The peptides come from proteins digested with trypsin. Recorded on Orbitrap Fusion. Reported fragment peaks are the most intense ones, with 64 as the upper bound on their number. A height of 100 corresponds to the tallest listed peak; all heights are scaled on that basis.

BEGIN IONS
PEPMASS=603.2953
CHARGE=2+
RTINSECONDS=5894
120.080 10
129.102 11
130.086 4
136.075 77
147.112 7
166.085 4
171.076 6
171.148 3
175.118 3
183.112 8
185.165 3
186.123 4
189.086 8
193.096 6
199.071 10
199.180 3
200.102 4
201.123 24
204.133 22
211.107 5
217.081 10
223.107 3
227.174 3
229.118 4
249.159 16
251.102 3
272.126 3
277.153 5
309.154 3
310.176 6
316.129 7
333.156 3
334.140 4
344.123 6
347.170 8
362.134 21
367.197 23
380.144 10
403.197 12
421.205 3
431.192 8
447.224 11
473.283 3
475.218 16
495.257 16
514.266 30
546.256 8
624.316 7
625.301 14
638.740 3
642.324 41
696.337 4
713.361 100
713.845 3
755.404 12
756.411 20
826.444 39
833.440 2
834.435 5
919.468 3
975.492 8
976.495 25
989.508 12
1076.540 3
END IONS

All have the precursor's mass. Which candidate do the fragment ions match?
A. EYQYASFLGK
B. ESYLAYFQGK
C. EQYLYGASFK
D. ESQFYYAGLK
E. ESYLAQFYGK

Choose E, ESYLAQFYGK. Matched b and y ions by option: 3 for A, 10 for B, 2 for C, 5 for D and 12 for E.

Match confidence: 0.99
Annotated peaks:
m/z 713.361: y6
m/z 136.075: Y immonium
m/z 642.324: y5
m/z 826.444: y7
m/z 514.266: y4
m/z 367.197: y3
m/z 204.133: y2
m/z 362.134: b3-H2O
m/z 249.159: int YL-CO
m/z 495.257: y8²⁺
m/z 475.218: b4-H2O
m/z 625.301: y5-NH3
m/z 989.508: y8
m/z 129.102: y1-H2O
m/z 120.080: F immonium
m/z 217.081: b2
m/z 199.071: b2-H2O
m/z 380.144: b3
m/z 546.256: b5-H2O
m/z 347.170: int AQF
m/z 189.086: a2
m/z 147.112: y1
m/z 277.153: int YL
m/z 200.102: int AQ
m/z 696.337: y6-NH3
m/z 186.123: y2-H2O
m/z 130.086: y1-NH3
m/z 223.107: int SY-CO
m/z 1076.540: y9
m/z 251.102: int SY